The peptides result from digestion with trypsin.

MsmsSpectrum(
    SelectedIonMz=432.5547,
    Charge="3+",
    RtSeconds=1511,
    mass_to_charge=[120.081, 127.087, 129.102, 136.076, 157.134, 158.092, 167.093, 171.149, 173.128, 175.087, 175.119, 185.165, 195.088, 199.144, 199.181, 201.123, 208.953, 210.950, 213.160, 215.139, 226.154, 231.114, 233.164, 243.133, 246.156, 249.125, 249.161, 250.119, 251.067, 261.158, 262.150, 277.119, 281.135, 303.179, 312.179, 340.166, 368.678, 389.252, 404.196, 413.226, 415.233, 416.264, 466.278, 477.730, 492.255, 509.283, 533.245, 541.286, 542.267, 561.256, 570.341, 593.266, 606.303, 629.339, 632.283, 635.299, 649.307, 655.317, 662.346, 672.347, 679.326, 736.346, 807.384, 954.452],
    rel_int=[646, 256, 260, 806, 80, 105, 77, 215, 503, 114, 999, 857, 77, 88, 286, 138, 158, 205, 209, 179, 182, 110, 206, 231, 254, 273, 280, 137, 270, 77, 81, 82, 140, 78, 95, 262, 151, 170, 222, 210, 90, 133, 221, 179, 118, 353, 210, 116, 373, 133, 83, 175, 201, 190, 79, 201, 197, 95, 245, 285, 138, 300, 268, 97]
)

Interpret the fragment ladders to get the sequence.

The precursor m/z of 432.5547 at charge 3+ translates to a neutral mass of 1294.642 Da.

Start at 19.018 (water plus a proton) and follow the y series from the C-terminus:
y1 175.119: +156.101 = R
y2 312.179: +137.060 = H
y3 413.226: +101.047 = T
y4 542.267: +129.041 = E
y5 679.326: +137.059 = H
y6 736.346: +57.020 = G
y7 807.384: +71.038 = A
y8 954.452: +147.068 = F
Between the last y ion and the whole peptide (MH+): 341.20 = a gap that this step does not resolve

Combined: (341.20 Da)FAGHETHR. These steps give only the mass of each gap.

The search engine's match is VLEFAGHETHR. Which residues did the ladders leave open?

341.20: VLE, 341.195 by calculation
Peptide mass: 1294.642 Da (calculated).

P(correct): 0.99
Peak annotations:
Imm-F 120.081
y1-NH3 158.092
y1 175.119
a2 185.165
b2 213.160
y2 312.179
y5++ 340.166
y6++ 368.678
y7++ 404.196
y3 413.226
y8++ 477.730
y9-H2O++ 533.245
y4 542.267
y5 679.326
y6 736.346
y7 807.384
y8 954.452